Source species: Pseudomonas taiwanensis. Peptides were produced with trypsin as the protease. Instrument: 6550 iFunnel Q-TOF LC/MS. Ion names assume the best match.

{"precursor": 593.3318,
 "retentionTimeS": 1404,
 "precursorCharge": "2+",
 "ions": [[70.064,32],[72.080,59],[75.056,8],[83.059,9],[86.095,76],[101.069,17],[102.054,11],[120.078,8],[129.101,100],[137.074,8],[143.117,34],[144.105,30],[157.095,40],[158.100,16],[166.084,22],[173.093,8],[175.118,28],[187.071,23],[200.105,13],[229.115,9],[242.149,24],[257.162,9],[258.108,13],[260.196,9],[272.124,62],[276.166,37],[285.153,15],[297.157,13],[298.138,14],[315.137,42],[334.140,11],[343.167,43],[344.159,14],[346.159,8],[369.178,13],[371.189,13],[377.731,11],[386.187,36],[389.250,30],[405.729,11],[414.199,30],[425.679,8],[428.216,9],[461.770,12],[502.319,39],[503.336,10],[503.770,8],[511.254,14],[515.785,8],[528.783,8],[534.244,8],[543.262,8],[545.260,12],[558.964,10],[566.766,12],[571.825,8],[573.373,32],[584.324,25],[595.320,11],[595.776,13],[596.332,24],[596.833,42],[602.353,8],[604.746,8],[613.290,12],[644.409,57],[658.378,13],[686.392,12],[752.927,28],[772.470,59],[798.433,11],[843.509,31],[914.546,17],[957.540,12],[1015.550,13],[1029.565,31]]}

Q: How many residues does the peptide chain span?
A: Residue count: 12.

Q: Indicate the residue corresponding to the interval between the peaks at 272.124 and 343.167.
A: That is a gap of 71.043, so it matches alanine (A) (residue mass 71.037).

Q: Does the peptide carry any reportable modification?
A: No, none to report.

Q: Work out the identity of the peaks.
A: 72.080 is immonium V, 86.095 is immonium L/I, 129.101 is a(2), 157.095 is b(2), 175.118 is y(1), 187.071 is internal DA, 200.105 is internal AQ, 258.108 is internal DAA, 272.124 is b(3), 276.166 is y(2), 343.167 is b(4), 377.731 is y(7)-H2O 2+, 389.250 is y(3), 414.199 is b(5), 573.373 is y(5), 584.324 is p-H2O 2+, 613.290 is b(7), 644.409 is y(6), 772.470 is y(7), 843.509 is y(8), 914.546 is y(9), 1029.565 is y(10)

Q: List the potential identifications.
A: GVDAAQAALLTR, 0.99

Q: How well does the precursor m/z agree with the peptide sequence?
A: The computed m/z is 593.3329; the error is therefore -1.9 ppm.